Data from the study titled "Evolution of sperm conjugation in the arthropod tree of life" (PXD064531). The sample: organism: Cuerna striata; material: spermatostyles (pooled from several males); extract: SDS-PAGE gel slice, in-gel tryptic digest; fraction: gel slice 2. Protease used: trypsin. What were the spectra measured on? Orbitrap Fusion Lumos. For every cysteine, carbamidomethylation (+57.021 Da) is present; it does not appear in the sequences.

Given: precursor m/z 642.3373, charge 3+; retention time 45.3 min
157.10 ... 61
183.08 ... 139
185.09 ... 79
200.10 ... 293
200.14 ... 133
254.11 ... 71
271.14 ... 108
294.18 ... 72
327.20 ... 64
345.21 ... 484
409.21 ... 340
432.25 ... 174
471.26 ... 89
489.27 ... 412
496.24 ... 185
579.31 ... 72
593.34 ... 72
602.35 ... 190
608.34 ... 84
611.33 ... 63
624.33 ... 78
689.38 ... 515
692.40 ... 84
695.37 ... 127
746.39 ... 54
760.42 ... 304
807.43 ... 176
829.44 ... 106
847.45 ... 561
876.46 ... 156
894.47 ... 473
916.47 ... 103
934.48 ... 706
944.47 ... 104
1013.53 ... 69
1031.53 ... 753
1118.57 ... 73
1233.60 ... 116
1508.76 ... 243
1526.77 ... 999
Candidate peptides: {"AQAKPPVDSPSSASIGSPTK": "secure, 99%"}
Formula: C82H137N23O30
Monoisotopic mass: 1923.9902 Da
Share of listed intensity explained: 94%
Backbone bonds with an ion: 15 of 19
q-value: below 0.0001
Observed mass: 1923.990 Da
Order not shown by the fragments: A1-Q2, P18-K20
Explained peaks: internal SP-CO = 157.10, b2-NH3 = 183.08, internal SP = 185.09, b2 = 200.10, internal AK = 200.14, b3-NH3 = 254.11, b3 = 271.14, internal PPV = 294.18, y3-H2O = 327.20, y3 = 345.21, internal PPVD = 409.21, y4 = 432.25, y5-H2O = 471.26, y5 = 489.27, internal PPVDS = 496.24, b6 = 593.34, y6 = 602.35, y7 = 689.38, b7 = 692.40, y8 = 760.42, b8 = 807.43, y9-H2O = 829.44, y9 = 847.45, b9-H2O = 876.46, b9 = 894.47, y10-H2O = 916.47, y10 = 934.48, y11-H2O = 1013.53, y11 = 1031.53, y12 = 1118.57, y13 = 1233.60, y16-H2O = 1508.76, y16 = 1526.77